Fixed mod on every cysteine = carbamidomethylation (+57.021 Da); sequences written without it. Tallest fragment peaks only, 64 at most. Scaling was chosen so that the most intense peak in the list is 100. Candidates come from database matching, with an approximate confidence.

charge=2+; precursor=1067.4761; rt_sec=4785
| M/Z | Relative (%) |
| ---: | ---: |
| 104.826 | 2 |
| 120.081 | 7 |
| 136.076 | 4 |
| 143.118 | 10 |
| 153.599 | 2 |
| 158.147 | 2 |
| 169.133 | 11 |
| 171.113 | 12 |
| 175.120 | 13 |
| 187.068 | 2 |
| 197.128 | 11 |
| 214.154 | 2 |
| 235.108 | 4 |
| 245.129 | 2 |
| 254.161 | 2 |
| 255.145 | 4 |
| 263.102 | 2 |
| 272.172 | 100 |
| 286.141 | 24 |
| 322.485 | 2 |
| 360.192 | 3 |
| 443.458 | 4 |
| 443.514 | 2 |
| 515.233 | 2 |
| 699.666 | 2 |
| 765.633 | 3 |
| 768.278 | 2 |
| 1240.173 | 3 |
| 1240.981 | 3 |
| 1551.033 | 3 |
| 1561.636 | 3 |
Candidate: AVDFPVYFGFECEWDPR, probability 0.90
Modified residues: only the fixed ones | Theoretical neutral mass: 2132.9302 Da | Matched intensity: 87% | Observed mass: 2132.938 Da
Peak labels:
y1: 175.120
y2: 272.172
b2: 171.113
b3: 286.141
b13: 1561.636
y2-H2O: 254.161
y2-NH3: 255.145
a2: 143.118
PV-CO internal: 169.133
PV internal: 197.128
DF-CO internal: 235.108
FP internal: 245.129
DF internal: 263.102
PVY internal: 360.192
YFGF internal: 515.233
imm F: 120.081
imm Y: 136.076

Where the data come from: Experimental condition: material: cell pellet. Digestion protease: trypsin. The instrument in this experiment was Q Exactive.